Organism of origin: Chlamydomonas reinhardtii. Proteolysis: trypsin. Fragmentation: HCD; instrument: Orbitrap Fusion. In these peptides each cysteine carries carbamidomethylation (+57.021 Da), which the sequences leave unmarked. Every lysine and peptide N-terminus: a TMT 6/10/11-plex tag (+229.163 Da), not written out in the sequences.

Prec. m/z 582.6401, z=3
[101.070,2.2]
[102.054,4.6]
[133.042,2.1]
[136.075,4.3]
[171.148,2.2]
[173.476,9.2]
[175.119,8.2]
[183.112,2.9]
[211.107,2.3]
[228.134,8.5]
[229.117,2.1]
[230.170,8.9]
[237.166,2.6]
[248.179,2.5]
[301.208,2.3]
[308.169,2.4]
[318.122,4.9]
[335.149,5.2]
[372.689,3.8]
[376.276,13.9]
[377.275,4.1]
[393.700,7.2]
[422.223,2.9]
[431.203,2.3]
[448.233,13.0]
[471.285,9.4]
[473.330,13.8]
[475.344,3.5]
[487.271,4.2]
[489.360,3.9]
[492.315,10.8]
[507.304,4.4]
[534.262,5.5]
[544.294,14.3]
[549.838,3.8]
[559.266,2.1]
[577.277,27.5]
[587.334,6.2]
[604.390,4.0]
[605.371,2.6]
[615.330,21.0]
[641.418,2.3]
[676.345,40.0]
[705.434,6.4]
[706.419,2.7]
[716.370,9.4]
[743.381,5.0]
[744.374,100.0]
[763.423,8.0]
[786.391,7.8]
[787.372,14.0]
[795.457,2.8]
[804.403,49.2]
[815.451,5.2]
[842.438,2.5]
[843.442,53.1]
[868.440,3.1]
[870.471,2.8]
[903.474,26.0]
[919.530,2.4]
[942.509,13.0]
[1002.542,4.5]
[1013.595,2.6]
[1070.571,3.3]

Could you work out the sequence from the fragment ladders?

Precursor: m/z 582.6401; charge: 3+; neutral mass: 1744.898 Da.

With water plus a proton (19.018) as the starting point, the y ladder from the C-terminus reads:
y1 175.119: +156.101 = R
y2 335.149: +160.030 = C(+57.02)
y3 448.233: +113.084 = L/I
y4 577.277: +129.044 = E
y5 676.345: +99.068 = V
y6 804.403: +128.058 = Q
y7 903.474: +99.071 = V
y8 1002.542: +99.068 = V
Step from the last y ion to MH+: 743.36 = residues left unassigned

b series, reading in from the N-terminus, initial value a proton (1.007):
b1 301.208: +300.201 = A with the terminal +229.16
b 487.271: +186.063 = a gap (could be W, or A + D, or E + G, in either order)
b 544.294: +57.023 = G
b 615.330: +71.036 = A
b 744.374: +129.044 = E
b 843.442: +99.068 = V
b 942.509: +99.067 = V
b 1070.571: +128.062 = Q

Combined: A<gap 186.063>GAEVVQVELCR. These steps give only the mass of each gap. L is written for L/I.

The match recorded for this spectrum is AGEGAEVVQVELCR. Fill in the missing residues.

186.063: GE, 186.064 by calculation
Its calculated mass is 1744.898 Da, and the precursor gives 1744.898.

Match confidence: 99%
Annotated peaks:
101.070  Q immonium
102.054  E immonium
133.042  C(cam) immonium
175.119  y1
211.107  internal EV-18
228.134  internal VQ
229.117  internal EV
230.170  whole tag
301.208  b1
318.122  y2-17
335.149  y2
393.700  y6-18^2+
431.203  y3-17
448.233  y3
487.271  b3
544.294  b4
559.266  y4-18
577.277  y4
587.334  a5
615.330  b5
676.345  y5
744.374  b6
786.391  y6-18
787.372  y6-17
804.403  y6
815.451  a7
843.442  b7
903.474  y7
942.509  b8
1002.542  y8
1070.571  b9